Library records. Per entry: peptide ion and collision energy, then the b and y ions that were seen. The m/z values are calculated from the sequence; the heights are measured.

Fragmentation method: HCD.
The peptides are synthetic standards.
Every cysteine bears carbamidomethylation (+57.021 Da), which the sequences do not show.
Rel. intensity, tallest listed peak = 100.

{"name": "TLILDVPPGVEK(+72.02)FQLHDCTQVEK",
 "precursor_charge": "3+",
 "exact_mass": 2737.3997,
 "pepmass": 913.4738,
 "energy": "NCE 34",
 "ions": [[147.113,6,"y(1)"],[215.139,100,"b(2)"],[276.155,4,"y(2)"],[328.223,40,"b(3)"],[375.224,5,"y(3)"],[441.307,4,"b(4)"],[503.282,5,"y(4)"],[556.334,11,"b(5)"],[604.330,5,"y(5)"]]}

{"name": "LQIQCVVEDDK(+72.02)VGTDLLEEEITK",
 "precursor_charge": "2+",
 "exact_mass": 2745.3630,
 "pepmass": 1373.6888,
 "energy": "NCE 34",
 "ions": [[242.150,100,"b(2)"],[248.160,21,"y(2)"],[355.234,13,"b(3)"],[619.330,15,"y(5)"],[861.456,20,"y(7)"],[974.540,22,"y(8)"],[1247.637,49,"y(11)"]]}

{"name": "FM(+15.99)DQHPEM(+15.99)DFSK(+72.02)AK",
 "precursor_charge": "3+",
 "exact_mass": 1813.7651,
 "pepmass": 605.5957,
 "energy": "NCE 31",
 "ions": [[147.113,95,"y(1)"],[218.150,68,"y(2)"],[253.153,2,"y(4)²⁺"],[295.111,45,"b(2)"],[326.687,8,"y(5)²⁺"],[338.131,11,"b(5)²⁺"],[386.658,2,"b(6)²⁺"],[410.138,17,"b(3)"],[418.266,14,"y(3)"],[451.179,7,"b(7)²⁺"],[457.718,3,"y(7)²⁺"],[505.298,62,"y(4)"],[524.697,3,"b(8)²⁺"],[538.197,10,"b(4)"],[570.766,100,"y(9)²⁺"],[582.210,21,"b(9)²⁺"],[639.295,38,"y(10)²⁺"],[652.366,46,"y(5)"],[655.744,1,"b(10)²⁺"],[675.255,26,"b(5)"],[703.324,20,"y(11)²⁺"],[760.838,84,"y(12)²⁺"],[767.393,37,"y(6)"],[834.356,65,"y(13)²⁺"],[914.429,41,"y(7)"],[1043.471,23,"y(8)"],[1048.386,1,"b(8)"],[1140.524,73,"y(9)"],[1163.413,7,"b(9)"],[1310.482,1,"b(10)"]]}

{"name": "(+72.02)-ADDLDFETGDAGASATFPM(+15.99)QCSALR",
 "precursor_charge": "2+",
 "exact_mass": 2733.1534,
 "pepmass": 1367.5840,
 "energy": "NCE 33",
 "ions": [[175.119,94,"y(1)"],[288.203,21,"y(2)"],[374.119,10,"b(3)"],[446.272,20,"y(4)"],[978.450,100,"y(8)"],[1125.518,21,"y(9)"],[1226.566,15,"y(10)"],[1384.635,19,"y(12)"],[1512.693,22,"y(14)"]]}

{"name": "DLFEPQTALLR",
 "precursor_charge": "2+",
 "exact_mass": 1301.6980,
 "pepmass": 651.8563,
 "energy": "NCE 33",
 "ions": [[175.119,8,"y(1)"],[229.118,28,"b(2)"],[288.203,2,"y(2)"],[376.187,11,"b(3)"],[399.745,21,"y(7)²⁺"],[401.287,3,"y(3)"],[472.324,5,"y(4)"],[505.229,2,"b(4)"],[573.372,10,"y(5)"],[701.430,4,"y(6)"],[798.483,100,"y(7)"],[927.526,20,"y(8)"],[1074.594,14,"y(9)"]]}

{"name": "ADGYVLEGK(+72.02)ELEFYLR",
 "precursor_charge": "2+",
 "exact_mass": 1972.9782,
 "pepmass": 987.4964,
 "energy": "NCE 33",
 "ions": [[175.119,19,"y(1)"],[187.071,10,"b(2)"],[244.093,26,"b(3)"],[288.203,10,"y(2)"],[407.156,26,"b(4)"],[451.266,14,"y(3)"],[503.248,1,"b(9)²⁺"],[506.225,10,"b(5)"],[598.335,26,"y(4)"],[619.309,3,"b(6)"],[727.377,16,"y(5)"],[748.351,2,"b(7)"],[840.461,22,"y(6)"],[900.441,2,"b(15)²⁺"],[969.504,29,"y(7)"],[1169.620,17,"y(8)"],[1226.642,100,"y(9)"],[1355.684,74,"y(10)"],[1468.768,82,"y(11)"],[1567.837,21,"y(12)"],[1787.921,1,"y(14)"]]}

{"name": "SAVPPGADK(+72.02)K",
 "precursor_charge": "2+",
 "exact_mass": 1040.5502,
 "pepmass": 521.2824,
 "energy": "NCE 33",
 "ions": [[147.113,2,"y(1)"],[159.076,18,"b(2)"],[258.145,8,"b(3)"],[344.187,25,"y(6)²⁺"],[347.229,18,"y(2)"],[355.198,1,"b(4)"],[392.714,100,"y(7)²⁺"],[442.248,1,"y(8)²⁺"],[452.250,1,"b(5)"],[462.256,2,"y(3)"],[533.293,1,"y(4)"],[590.314,9,"y(5)"],[687.367,43,"y(6)"],[784.420,67,"y(7)"],[883.488,1,"y(8)"]]}

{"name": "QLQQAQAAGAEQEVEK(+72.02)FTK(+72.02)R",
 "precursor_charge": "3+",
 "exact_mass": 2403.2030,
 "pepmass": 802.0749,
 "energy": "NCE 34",
 "ions": [[175.119,56,"y(1)"],[242.150,16,"b(2)"],[370.208,17,"b(3)"],[375.235,23,"y(2)"],[476.283,49,"y(3)"],[498.267,9,"b(4)"],[569.304,17,"b(5)"],[623.351,68,"y(4)"],[697.363,10,"b(6)"],[768.400,18,"b(7)"],[823.467,70,"y(5)"],[839.437,12,"b(8)"],[896.458,14,"b(9)"],[918.460,8,"y(15)²⁺"],[952.510,100,"y(6)"],[967.496,10,"b(10)"],[1051.578,72,"y(7)"],[1096.538,8,"b(11)"],[1180.621,49,"y(8)"],[1308.679,25,"y(9)"],[1437.722,14,"y(10)"],[1565.781,8,"y(12)"]]}

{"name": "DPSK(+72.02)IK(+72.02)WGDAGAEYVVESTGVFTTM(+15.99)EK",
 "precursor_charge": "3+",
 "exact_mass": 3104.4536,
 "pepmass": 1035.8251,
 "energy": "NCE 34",
 "ions": [[147.113,30,"y(1)"],[276.155,12,"y(2)"],[313.147,7,"y(5)²⁺"],[423.191,35,"y(3)"],[500.235,42,"b(4)"],[524.238,37,"y(4)"],[613.319,72,"b(5)"],[621.804,11,"b(10)²⁺"],[625.286,50,"y(5)"],[650.314,49,"b(11)²⁺"],[685.833,30,"b(12)²⁺"],[750.354,18,"b(13)²⁺"],[772.355,67,"y(6)"],[813.435,100,"b(6)"],[831.886,9,"b(14)²⁺"],[871.423,19,"y(7)"],[928.444,69,"y(8)"],[999.515,69,"b(7)"],[1029.492,23,"y(9)"],[1116.524,54,"y(10)"],[1171.563,28,"b(9)"],[1242.600,28,"b(10)"],[1245.567,52,"y(11)"],[1299.622,19,"b(11)"],[1344.635,58,"y(12)"],[1370.659,19,"b(12)"],[1443.704,16,"y(13)"],[1499.701,54,"b(13)"]]}